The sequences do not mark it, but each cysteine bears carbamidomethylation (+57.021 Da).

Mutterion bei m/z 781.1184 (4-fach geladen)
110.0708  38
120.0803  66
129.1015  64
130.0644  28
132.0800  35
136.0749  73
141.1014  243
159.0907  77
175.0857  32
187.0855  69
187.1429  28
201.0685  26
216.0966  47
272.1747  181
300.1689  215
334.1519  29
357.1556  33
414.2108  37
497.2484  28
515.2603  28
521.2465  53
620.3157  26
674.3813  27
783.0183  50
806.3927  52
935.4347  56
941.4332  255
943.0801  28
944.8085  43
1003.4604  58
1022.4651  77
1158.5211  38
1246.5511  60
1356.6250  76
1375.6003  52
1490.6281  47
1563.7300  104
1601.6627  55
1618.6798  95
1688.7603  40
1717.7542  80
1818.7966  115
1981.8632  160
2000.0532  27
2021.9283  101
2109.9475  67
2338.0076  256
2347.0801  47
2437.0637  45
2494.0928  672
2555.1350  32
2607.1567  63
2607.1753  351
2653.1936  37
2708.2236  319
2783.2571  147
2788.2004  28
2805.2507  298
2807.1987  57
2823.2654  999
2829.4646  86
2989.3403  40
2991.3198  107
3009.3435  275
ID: LWNTLGVCK[+68.0262]YTVQDESHSEWVSCVR
Reliability: likely
Precursor neutral mass: 3120.444 Da
Fragment matches: 521.2465 y4, 620.3157 y5, 806.3927 y6, 935.4347 y7, 1022.4651 y8, 1246.5511 y10, 1375.6003 y11, 1490.6281 y12, 1618.6798 y13, 1717.7542 y14, 1818.7966 y15, 1981.8632 y16, 2338.0076 y18, 2437.0637 y19, 2494.0928 y20, 2607.1753 y21, 2708.2236 y22, 941.4332 y23+++, 1003.4604 y24+++, 300.1689 b2, 414.2108 b3, 515.2603 b4, 1158.5211 b19++, 1601.6627 y13-NH3, 2805.2507 y23-NH3, 2991.3198 y24-NH3, 497.2484 b4-H2O, 272.1747 a2, 216.0966 NT internal, 357.1556 CK[+68.0262] internal, 110.0708 immonium H, 136.0749 immonium Y, 159.0907 immonium W

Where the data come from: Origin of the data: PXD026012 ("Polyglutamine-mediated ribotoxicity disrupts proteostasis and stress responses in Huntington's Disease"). Species in the dataset: Homo sapiens and Mus musculus. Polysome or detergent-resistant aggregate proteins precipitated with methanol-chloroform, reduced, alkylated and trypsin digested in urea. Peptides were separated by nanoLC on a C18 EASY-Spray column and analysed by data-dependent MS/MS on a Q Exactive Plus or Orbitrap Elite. Recorded for this sample: method: HCD, Orbitrap MS/MS peak list (MaxQuant). The protease here was trypsin. The software merged each recognised isotope cluster into one peak at charge 1.